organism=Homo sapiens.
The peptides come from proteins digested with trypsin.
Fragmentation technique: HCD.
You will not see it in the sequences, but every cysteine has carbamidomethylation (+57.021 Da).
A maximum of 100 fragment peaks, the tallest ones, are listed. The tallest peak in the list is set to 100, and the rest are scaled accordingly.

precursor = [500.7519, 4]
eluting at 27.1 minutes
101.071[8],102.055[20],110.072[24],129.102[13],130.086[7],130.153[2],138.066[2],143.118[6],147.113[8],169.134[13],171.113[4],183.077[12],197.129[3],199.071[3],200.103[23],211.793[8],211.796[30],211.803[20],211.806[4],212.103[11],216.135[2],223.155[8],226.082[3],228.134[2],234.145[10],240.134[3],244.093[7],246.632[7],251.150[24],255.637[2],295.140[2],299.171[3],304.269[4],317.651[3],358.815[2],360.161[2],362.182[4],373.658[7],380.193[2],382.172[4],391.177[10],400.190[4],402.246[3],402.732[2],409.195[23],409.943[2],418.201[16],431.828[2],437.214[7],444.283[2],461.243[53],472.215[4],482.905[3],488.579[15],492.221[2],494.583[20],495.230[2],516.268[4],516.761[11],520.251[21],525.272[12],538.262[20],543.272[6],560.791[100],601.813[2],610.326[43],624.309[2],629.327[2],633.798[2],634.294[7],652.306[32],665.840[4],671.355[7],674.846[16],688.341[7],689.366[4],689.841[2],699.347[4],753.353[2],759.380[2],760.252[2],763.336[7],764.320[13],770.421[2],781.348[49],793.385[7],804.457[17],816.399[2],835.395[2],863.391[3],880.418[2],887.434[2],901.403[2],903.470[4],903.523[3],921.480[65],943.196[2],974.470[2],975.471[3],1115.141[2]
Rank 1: HLEGTNEVAQPSREFASK [secure]
PTMs: none
Monoisotopic mass: 1998.9759 Da
Precursor mass error: +1.3 ppm
Intensity explained: 68%
Source protein: E3 ubiquitin-protein ligase Topors (TOPORS, Q9NS56)
Position in protein: 802-819
Taxon: Homo sapiens
Matched peaks:
101.071 → imm Q
102.055 → imm E
110.072 → imm H
129.102 → y1-H2O
130.086 → y1-NH3
143.118 → internal VA-CO
147.113 → y1
171.113 → internal VA
200.103 → internal AQ
216.135 → y2-H2O
223.155 → a2
226.082 → internal NE-H2O
234.145 → y2
244.093 → internal NE
251.150 → b2
299.171 → internal VAQ
317.651 → b6-H2O 2+
362.182 → b3-H2O
380.193 → b3
382.172 → b7-H2O 2+
391.177 → b7 2+
437.214 → b4
461.243 → y8 2+
516.268 → y9-H2O 2+
516.761 → y9-NH3 2+
520.251 → b5-H2O
525.272 → y9 2+
538.262 → b5
560.791 → y10 2+
601.813 → y11-NH3 2+
610.326 → y11 2+
624.309 → a6
634.294 → b6-H2O
652.306 → b6
665.840 → y12-H2O 2+
674.846 → y12 2+
688.341 → internal PSREFA
753.353 → a7
763.336 → b7-H2O
764.320 → b7-NH3
781.348 → b7
863.391 → b8-NH3
880.418 → b8
903.470 → y8-H2O
921.480 → y8